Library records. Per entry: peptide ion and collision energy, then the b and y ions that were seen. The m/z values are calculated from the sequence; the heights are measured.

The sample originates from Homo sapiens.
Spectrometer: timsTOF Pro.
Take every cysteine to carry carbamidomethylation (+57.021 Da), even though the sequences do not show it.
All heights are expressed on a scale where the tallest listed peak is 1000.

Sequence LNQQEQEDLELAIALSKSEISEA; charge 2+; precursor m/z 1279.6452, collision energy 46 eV
(484.2514 544) b4
(613.2940 468) b5
(635.2883 835) y6
(850.4152 899) y8
(985.4221 114) b8
(1034.5364 861) y10
(1218.6576 886) y12
(1227.5488 1000) b10

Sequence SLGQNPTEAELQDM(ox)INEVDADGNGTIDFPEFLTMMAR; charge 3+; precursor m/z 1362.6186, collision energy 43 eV
(246.1561 905) y2
(377.1966 724) y3
(500.2463 1000) b5
(508.2370 207) y4
(698.3468 483) b7
(722.3688 474) y6
(827.3893 543) b8
(898.4265 578) b9
(998.4798 388) y8
(1027.4691 621) b10
(1050.9719 604) y19++
(1095.5326 388) y9
(1222.0488 535) y22++
(1268.6117 759) b12
(1357.6279 836) y11
(1571.7596 405) y13
(1594.7147 354) y28++

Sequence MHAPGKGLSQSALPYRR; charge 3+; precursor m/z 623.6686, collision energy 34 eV
(269.1067 1000) b2
(340.1438 284) b3
(340.1709 172) b7++
(591.3362 185) y4
(624.3464 333) y11++
(704.4202 159) y5
(765.4310 336) y14++
(775.4573 185) y6
(800.9495 482) y15++
(847.9434 305) b16++
(862.4894 159) y7
(1077.5800 151) y9
(1247.6855 91) y11

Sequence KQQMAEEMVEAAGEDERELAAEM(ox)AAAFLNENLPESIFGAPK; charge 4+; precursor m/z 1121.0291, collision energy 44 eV
(244.1656 1000) y2
(372.2242 511) y4
(519.2925 263) y5
(632.3766 444) y6
(719.4086 489) y7
(838.4381 414) y15++
(873.9567 549) y16++
(945.5040 451) y9
(1058.5880 669) y10
(1172.6310 579) y11
(1297.0643 624) b23++
(1368.1014 782) b25++
(1403.6200 654) b26++
(1415.7166 256) y13
(1417.7051 474) y26++
(1477.1543 564) b27++
(1703.8090 68) y32++

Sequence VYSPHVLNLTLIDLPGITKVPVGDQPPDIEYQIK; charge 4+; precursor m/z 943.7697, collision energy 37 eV
(263.1390 589) b2
(551.7926 710) y9++
(584.2827 589) b5
(619.3506 972) b11++
(675.8926 841) b12++
(680.3614 1000) y5
(733.4061 804) b13++
(789.9481 766) b14++
(796.4352 682) b7
(799.9067 804) y14++
(910.4781 664) b8
(964.0122 224) y17++
(1049.0649 636) y19++
(1097.5913 748) y20++
(1102.5779 551) y9
(1154.1334 841) y21++
(1211.6469 916) y22++
(1237.6940 187) b11
(1271.7177 916) b24++